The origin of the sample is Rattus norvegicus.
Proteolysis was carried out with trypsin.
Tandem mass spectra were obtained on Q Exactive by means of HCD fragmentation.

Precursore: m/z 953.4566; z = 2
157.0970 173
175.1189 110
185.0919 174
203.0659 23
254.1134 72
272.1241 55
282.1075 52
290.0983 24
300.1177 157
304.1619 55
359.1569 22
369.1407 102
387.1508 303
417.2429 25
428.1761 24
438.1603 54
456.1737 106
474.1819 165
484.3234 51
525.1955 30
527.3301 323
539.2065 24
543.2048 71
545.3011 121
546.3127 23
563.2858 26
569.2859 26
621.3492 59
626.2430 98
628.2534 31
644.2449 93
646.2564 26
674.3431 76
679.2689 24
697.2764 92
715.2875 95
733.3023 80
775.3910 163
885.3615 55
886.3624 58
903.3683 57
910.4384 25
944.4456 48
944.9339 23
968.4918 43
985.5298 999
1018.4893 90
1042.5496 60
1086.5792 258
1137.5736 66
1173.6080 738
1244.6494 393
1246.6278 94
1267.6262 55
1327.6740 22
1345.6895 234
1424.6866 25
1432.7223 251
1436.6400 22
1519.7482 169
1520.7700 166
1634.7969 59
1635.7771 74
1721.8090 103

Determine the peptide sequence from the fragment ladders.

With m/z 953.4566 and charge 2+, the precursor has a neutral mass of 1904.899 Da.

y fragments, read from the C-terminus, starting with one water and one proton (19.018):
y1 175.1189: +156.1011 = R
y2 304.1619: +129.0430 = E
y3 417.2429: +113.0810 = L/I
y4 545.3011: +128.0582 = Q
y5 674.3431: +129.0420 = E
y6 775.3910: +101.0479 = T
y8 985.5298: +210.1388 = maybe L/I + P; order not shown
y9 1086.5792: +101.0494 = T
y10 1173.6080: +87.0288 = S
y11 1244.6494: +71.0414 = A
y12 1345.6895: +101.0401 = T
y13 1432.7223: +87.0328 = S
y14 1519.7482: +87.0259 = S
y16 1721.8090: +202.0608 = maybe A + M, or C + V, or D + S; order not shown
Gap from the last y ion to MH+: 184.10 = maybe P + S; order not shown

b ladder, starting at 1.007 for a proton, read from the N-terminus:
b2 185.0919: +184.0846 = maybe P + S; order not shown
b3 272.1241: +87.0322 = S
b4 387.1508: +115.0267 = D
b5 474.1819: +87.0311 = S
b? 733.3023: +259.1204 = maybe C + R, or K + M; order not shown

From these steps alone: [184.0846 Da]SDSSTAST[210.1388 Da]TEQLER. L stands for leucine or isoleucine, which have the same mass.

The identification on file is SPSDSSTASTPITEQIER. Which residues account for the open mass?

184.0846 = SP (calculated 184.085)
210.1388 = PI (calculated 210.137)
Peptide mass: 1904.896 Da (calculated).

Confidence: 0.99
Peak labels:
y8+: 985.53
y10+: 1173.61
y11+: 1244.65
b4+: 387.15
y9+: 1086.58
y13+: 1432.72
y12+: 1345.69
b2+: 185.09
a2+: 157.10
y14+: 1519.75
b5+: 474.18
y6+: 775.39
int(PSD): 300.12
y4+: 545.30
y1+: 175.12
b5-H2O+: 456.17
y16+: 1721.81
b4-H2O+: 369.14
b8-H2O+: 715.29
b7-H2O+: 644.24
b8+: 733.30
y5+: 674.34
b3-H2O+: 254.11
b6-H2O+: 543.20
y15+: 1634.80
b10-H2O+: 903.37
b3+: 272.12
y2+: 304.16
int(PSD-H2O): 282.11
prec-H2O++: 944.45
y8-NH3+: 968.49
y3+: 417.24
int(SDS): 290.10
prec-NH3++: 944.93
int(SD): 203.07
y12-H2O+: 1327.67
a4+: 359.16